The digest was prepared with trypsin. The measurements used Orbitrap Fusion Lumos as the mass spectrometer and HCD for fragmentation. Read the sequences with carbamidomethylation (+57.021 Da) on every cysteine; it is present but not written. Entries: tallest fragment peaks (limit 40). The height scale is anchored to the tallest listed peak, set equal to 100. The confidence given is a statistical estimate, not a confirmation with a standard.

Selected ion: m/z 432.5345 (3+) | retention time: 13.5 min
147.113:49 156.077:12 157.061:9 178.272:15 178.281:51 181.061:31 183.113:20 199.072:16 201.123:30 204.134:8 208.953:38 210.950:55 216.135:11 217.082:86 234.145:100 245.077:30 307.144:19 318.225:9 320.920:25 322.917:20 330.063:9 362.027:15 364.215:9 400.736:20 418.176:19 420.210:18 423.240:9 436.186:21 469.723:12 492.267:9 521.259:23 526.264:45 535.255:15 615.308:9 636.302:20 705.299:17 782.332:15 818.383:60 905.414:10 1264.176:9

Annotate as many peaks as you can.
147.11	y1 +K
234.15	y2 +S
420.21	y4 +AD
521.26	y5 +T
782.33	y7 +TC
469.72	y8²⁺ +R
526.26	y9²⁺ +L
245.08	b2 +DE
615.31	b5 +LRT
216.14	y2-H2O
217.08	a2

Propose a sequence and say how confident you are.
DELRTCTADSK
Confidence: 0.99